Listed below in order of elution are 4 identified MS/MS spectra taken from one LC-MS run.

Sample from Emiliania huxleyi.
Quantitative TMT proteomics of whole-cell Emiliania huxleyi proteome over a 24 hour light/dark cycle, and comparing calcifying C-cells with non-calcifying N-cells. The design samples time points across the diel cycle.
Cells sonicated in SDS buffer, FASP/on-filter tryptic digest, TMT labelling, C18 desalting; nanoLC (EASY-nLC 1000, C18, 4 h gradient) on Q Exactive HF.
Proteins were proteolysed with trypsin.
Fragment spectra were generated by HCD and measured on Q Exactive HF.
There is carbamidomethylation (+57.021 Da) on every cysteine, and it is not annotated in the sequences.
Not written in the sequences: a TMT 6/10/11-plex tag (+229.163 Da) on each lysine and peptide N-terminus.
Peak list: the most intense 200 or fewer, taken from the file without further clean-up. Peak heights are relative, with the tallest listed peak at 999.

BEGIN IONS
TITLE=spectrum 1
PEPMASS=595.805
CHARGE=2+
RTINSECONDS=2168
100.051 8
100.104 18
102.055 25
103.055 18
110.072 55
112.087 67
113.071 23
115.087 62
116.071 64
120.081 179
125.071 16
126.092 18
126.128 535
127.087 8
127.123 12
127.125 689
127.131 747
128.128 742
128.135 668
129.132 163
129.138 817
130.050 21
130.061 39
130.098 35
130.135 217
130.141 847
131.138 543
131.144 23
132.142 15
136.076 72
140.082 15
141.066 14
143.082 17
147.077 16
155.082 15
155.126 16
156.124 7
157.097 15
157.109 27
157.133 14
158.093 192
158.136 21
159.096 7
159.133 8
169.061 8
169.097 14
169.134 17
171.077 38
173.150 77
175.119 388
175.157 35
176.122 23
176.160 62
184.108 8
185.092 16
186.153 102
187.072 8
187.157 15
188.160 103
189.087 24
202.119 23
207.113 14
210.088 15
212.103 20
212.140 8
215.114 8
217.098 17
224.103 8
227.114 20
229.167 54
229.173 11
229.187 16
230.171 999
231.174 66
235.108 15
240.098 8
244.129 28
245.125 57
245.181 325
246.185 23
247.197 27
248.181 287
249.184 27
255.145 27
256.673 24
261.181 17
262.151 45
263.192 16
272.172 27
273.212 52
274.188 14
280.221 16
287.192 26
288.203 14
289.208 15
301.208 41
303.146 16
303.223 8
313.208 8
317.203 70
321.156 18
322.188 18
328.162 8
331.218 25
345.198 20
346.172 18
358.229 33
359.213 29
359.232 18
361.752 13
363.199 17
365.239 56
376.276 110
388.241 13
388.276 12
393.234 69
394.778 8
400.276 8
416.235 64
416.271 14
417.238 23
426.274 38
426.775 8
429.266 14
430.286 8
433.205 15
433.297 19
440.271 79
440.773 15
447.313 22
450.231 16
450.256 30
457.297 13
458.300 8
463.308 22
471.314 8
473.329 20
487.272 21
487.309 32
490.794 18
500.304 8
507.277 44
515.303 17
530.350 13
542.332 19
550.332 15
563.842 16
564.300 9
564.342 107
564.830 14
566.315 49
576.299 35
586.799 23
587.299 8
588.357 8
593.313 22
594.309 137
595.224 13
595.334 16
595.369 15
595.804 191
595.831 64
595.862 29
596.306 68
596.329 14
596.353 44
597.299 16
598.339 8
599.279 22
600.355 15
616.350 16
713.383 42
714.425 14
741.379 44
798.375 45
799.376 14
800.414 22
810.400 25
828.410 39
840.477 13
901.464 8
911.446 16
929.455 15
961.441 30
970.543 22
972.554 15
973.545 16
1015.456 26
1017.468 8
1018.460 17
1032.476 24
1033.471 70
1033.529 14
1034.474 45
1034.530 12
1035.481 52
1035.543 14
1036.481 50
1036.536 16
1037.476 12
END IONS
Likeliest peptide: YGGSFSTSR
P(correct): 0.99
Chemical formula: C49[13C]4H80N13[15N]O17
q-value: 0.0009
Protein match: Uncharacterized protein (EMIHUDRAFT_437026, R1DSS1)
Order not fixed by the main ion series: S4-F5
Assignments: R-NH3 immonium at 112.087, F immonium at 120.081, tag reporter at 126.128, tag reporter at 127.123, tag reporter at 127.125, tag reporter at 127.131, tag reporter at 128.128, tag reporter at 128.135, tag reporter at 129.132, tag reporter at 129.138, tag reporter at 130.135, tag reporter at 130.141, tag reporter at 131.138, tag reporter at 131.144, tag reporter M+1 at 132.142, Y immonium at 136.076, y1-H2O at 157.109, y1-NH3 at 158.093, y1-NH3 M+1 at 159.096, y1 at 175.119, y1 M+1 at 176.122, whole tag at 230.171, whole tag M+1 at 231.174, y2-NH3 at 245.125, y2 at 262.151, y3-NH3 at 346.172, y3 at 363.199, a1 at 365.239, b1 at 393.234, y4-NH3 at 433.205, y4 at 450.231, b2 at 450.256, b3 at 507.277, b4-H2O at 576.299, prec-H2O²⁺ at 586.799, prec-H2O²⁺ M+1 at 587.299, prec²⁺ at 595.804, prec²⁺ M+1 at 596.306, a5 at 713.383, b5 at 741.379, y8 at 798.375, y8 M+1 at 799.376, a6 at 800.414, b6-H2O at 810.400, b6 at 828.410, a7 at 901.464, b7-H2O at 911.446, b7 at 929.455

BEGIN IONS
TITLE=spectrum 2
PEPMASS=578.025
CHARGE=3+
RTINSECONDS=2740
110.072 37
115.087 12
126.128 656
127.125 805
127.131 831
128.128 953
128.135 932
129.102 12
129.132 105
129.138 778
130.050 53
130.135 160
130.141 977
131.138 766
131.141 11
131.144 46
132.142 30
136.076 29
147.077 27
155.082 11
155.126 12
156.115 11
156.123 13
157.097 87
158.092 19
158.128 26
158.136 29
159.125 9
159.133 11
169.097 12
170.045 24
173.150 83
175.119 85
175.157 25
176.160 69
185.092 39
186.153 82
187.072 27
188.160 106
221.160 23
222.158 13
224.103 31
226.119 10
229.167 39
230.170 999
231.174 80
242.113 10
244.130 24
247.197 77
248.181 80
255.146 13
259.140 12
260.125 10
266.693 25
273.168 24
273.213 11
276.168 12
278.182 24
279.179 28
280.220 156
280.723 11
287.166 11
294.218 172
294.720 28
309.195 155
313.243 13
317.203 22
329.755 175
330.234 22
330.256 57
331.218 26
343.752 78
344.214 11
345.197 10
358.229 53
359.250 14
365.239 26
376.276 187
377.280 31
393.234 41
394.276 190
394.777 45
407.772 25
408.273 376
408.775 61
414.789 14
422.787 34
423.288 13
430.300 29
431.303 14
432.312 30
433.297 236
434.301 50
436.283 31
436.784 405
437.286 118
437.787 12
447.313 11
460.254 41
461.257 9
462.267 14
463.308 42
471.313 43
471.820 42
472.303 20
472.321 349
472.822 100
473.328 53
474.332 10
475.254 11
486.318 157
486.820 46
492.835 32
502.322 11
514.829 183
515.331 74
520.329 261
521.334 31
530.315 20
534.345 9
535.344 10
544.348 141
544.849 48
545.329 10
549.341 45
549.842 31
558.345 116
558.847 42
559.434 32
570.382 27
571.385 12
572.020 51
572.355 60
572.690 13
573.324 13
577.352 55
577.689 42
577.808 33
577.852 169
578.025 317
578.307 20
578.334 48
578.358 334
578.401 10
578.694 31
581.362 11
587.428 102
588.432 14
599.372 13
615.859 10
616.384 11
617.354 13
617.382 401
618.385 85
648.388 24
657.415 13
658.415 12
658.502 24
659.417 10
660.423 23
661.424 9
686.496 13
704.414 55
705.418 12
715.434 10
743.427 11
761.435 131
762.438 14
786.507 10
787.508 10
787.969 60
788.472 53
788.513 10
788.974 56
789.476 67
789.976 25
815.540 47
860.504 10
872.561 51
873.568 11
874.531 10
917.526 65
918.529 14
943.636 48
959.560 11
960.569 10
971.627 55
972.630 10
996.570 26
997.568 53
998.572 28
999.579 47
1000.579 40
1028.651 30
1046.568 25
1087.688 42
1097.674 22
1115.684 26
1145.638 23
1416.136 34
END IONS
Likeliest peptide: KVEGVGSPSGK
P(correct): 0.99
Chemical formula: C68[13C]12H137N16[15N]3O22
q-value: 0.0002
Protein match: Peptidyl-prolyl cis-trans isomerase (CYPB1, R1EU17)
Order not fixed by the main ion series: none
Assignments: tag reporter at 126.128, tag reporter at 127.125, tag reporter at 127.131, tag reporter at 128.128, tag reporter at 128.135, int(GV-CO) at 129.102, tag reporter at 129.132, tag reporter at 129.138, tag reporter at 130.135, tag reporter at 130.141, tag reporter at 131.138, tag reporter at 131.141, tag reporter at 131.144, tag reporter M+1 at 132.142, int(GV) at 157.097, int(SP) at 185.092, int(EG) at 187.072, int(GSP-H2O) at 224.103, int(VGS-H2O) at 226.119, whole tag at 230.170, whole tag M+1 at 231.174, int(GSP) at 242.113, int(VGS) at 244.130, b1²⁺ at 294.218, b1²⁺ M+1 at 294.720, y4²⁺ at 309.195, b2²⁺ at 343.752, y1-NH3 at 359.250, y1 at 376.276, y1 M+1 at 377.280, b3²⁺ at 408.273, b3²⁺ M+1 at 408.775, y2 at 433.297, y2 M+1 at 434.301, b4²⁺ at 436.784, b4²⁺ M+1 at 437.286, b4²⁺ M+2 at 437.787, b5²⁺ at 486.318, b5²⁺ M+1 at 486.820, y3-H2O at 502.322, b6²⁺ at 514.829, b6²⁺ M+1 at 515.331, y3 at 520.329, y3 M+1 at 521.334, b7-H2O²⁺ at 549.341, b7-H2O²⁺ M+1 at 549.842, b7²⁺ at 558.345, b7²⁺ M+1 at 558.847, a1 at 559.434, prec-H2O³⁺ at 572.020, prec-H2O³⁺ M+1 at 572.355, prec-H2O³⁺ M+2 at 572.690, y10²⁺ at 573.324, prec³⁺ at 578.025, prec³⁺ M+1 at 578.358, prec³⁺ M+2 at 578.694, b1 at 587.428, b1 M+1 at 588.432, y4-H2O at 599.372, y4 at 617.382, y4 M+1 at 618.385, a2 at 658.502, b2 at 686.496, y5 at 704.414, y5 M+1 at 705.418, y6-H2O at 743.427, y6 at 761.435, y6 M+1 at 762.438, b3 at 815.540, y7 at 860.504, b4 at 872.561, b4 M+1 at 873.568, y8 at 917.526, y8 M+1 at 918.529, a5 at 943.636, b5 at 971.627, b5 M+1 at 972.630, b6 at 1028.651, y9 at 1046.568, a7 at 1087.688, b7-H2O at 1097.674, b7 at 1115.684, y10 at 1145.638

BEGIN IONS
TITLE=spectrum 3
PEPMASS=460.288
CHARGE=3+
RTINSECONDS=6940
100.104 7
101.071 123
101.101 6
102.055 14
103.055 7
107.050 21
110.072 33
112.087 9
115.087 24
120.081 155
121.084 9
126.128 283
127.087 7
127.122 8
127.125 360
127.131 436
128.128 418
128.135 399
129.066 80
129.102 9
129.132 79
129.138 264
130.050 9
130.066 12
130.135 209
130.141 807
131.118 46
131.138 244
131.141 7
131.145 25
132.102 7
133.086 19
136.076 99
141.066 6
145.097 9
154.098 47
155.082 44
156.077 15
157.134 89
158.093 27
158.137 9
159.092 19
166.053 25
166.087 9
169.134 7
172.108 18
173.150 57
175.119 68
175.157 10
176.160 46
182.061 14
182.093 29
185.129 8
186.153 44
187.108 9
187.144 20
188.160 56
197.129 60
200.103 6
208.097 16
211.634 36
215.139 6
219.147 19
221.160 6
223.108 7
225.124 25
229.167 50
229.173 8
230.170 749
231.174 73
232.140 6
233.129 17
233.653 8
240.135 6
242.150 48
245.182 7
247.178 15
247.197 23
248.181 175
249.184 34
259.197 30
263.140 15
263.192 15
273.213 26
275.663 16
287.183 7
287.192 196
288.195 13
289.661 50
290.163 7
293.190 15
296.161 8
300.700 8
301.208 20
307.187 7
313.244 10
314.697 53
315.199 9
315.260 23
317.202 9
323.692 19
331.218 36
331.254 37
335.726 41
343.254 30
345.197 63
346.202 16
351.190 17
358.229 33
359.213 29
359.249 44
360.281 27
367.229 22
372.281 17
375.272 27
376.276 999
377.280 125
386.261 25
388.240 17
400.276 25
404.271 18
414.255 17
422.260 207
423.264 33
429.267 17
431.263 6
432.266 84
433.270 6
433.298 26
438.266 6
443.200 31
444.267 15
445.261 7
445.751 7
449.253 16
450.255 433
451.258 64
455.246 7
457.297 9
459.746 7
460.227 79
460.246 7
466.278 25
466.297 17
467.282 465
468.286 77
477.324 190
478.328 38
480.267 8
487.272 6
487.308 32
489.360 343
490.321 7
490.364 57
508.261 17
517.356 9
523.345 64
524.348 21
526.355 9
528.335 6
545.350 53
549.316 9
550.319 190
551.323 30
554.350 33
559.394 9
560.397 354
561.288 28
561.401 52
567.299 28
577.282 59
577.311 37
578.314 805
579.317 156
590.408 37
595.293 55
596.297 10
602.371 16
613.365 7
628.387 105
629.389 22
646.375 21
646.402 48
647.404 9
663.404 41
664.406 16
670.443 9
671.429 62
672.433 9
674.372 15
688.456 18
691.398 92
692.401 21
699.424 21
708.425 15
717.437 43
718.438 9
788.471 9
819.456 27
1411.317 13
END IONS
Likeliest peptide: GYQLQALK
P(correct): 0.99
Chemical formula: C58[13C]8H109N13[15N]2O16
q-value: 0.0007
Protein match: nucleoside-diphosphate kinase (EMIHUDRAFT_60978, R1G1W3)
Order not fixed by the main ion series: none
Assignments: Q immonium at 101.071, tag reporter at 126.128, tag reporter at 127.122, tag reporter at 127.125, tag reporter at 127.131, tag reporter at 128.128, tag reporter at 128.135, tag reporter at 129.132, tag reporter at 129.138, tag reporter at 130.135, tag reporter at 130.141, tag reporter at 131.138, tag reporter at 131.141, tag reporter at 131.145, Y immonium at 136.076, int(AL-CO) at 157.134, int(AL-CO) M+1 at 158.137, int(QA-CO) at 172.108, int(AL) at 185.129, int(QA) at 200.103, whole tag at 230.170, whole tag M+1 at 231.174, int(QL) at 242.150, y2²⁺ at 245.182, a1 at 259.197, b1 at 287.192, b1 M+1 at 288.195, y1-NH3 at 359.249, y1 at 376.276, y1 M+1 at 377.280, a2 at 422.260, a2 M+1 at 423.264, b2 at 450.255, b2 M+1 at 451.258, y2 at 489.360, y2 M+1 at 490.364, a3 at 550.319, a3 M+1 at 551.323, y3 at 560.397, b3-NH3 at 561.288, y3 M+1 at 561.401, b3 at 578.314, b3 M+1 at 579.317, a4 at 663.404, a4 M+1 at 664.406, y4-H2O at 670.443, y4-NH3 at 671.429, y4-NH3 M+1 at 672.433, b4-NH3 at 674.372, y4 at 688.456, b4 at 691.398, b4 M+1 at 692.401, b5 at 819.456

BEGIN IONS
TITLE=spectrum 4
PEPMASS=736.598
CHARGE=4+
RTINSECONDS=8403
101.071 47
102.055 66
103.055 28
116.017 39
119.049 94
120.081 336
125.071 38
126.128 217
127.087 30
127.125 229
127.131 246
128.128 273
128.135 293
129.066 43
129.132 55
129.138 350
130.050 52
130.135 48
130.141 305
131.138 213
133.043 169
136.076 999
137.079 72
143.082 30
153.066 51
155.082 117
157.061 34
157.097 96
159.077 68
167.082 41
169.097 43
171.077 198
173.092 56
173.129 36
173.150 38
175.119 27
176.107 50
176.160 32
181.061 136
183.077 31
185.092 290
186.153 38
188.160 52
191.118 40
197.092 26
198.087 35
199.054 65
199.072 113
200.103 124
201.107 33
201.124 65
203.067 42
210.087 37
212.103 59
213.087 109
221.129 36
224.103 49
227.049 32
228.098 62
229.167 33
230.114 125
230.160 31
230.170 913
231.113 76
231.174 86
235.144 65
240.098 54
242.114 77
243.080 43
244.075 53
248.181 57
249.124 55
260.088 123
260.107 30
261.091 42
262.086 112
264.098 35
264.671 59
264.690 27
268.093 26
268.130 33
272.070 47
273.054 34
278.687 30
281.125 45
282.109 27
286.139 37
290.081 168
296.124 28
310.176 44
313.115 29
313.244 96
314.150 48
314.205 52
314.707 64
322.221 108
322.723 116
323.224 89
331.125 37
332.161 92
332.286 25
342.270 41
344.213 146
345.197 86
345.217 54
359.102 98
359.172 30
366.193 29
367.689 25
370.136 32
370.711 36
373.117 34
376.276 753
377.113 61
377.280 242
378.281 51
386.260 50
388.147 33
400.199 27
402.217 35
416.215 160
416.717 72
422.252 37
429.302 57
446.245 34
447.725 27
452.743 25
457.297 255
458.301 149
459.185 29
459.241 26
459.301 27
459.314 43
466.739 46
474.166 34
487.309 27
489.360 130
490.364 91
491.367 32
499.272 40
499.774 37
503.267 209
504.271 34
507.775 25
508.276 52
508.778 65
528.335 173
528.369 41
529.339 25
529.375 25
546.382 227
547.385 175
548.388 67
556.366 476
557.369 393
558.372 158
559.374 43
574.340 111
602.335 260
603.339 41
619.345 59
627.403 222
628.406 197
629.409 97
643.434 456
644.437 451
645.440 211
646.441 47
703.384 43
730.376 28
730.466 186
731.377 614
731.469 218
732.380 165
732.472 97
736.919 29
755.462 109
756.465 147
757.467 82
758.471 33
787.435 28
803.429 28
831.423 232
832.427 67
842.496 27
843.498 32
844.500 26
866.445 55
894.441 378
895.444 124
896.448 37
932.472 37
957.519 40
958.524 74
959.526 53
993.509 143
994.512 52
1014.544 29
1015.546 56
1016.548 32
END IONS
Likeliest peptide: DTGVEYVCESTGAFTTTPDCM[Oxidation]K
P(correct): 0.90
Chemical formula: C118[13C]8H197N27[15N]2O45S3
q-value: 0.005
Protein match: Glyceraldehyde 3-phosphate dehydrogenase NAD(P) binding domain-containing protein (EMIHUDRAFT_421124, R1F431)
Order not fixed by the main ion series: C8-M21
Assignments: E immonium at 102.055, F immonium at 120.081, tag reporter at 126.128, tag reporter at 127.125, tag reporter at 127.131, tag reporter at 128.128, tag reporter at 128.135, tag reporter at 129.132, tag reporter at 129.138, tag reporter at 130.135, tag reporter at 130.141, tag reporter at 131.138, C(cam) immonium at 133.043, Y immonium at 136.076, Y immonium M+1 at 137.079, int(TGA-H2O) at 212.103, int(TGA) at 230.114, whole tag at 230.170, whole tag M+1 at 231.174, int(GVE-H2O) at 268.130, int(GVE) at 286.139, b1 at 345.197, int(CES-H2O) at 359.102, int(PDC) at 373.117, y1 at 376.276, int(CES) at 377.113, y1 M+1 at 377.280, y1 M+2 at 378.281, b2 at 446.245, y2-CH4SO at 459.314, int(TPDC) at 474.166, b3 at 503.267, b3 M+1 at 504.271, a4 at 574.340, b4 at 602.335, b4 M+1 at 603.339, y3-CH4SO at 619.345, a5 at 703.384, b5 at 731.377, b5 M+1 at 732.380, y5-CH4SO at 831.423, y5-CH4SO M+1 at 832.427, a6 at 866.445, b6 at 894.441, b6 M+1 at 895.444, b6 M+2 at 896.448, y6-CH4SO at 932.472, b7 at 993.509, b7 M+1 at 994.512
Likely interfering peptide: NLVAQSDGATSSISPGLK, 3+, precursor 735.08. Ions: b2 at 457.297, y2 at 489.360, y3 at 546.382, b3 at 556.366, b4 at 627.403, y4 at 643.434, y5 at 730.466, b5 at 755.462, b6 at 842.496, b7 at 957.519, b8 at 1014.544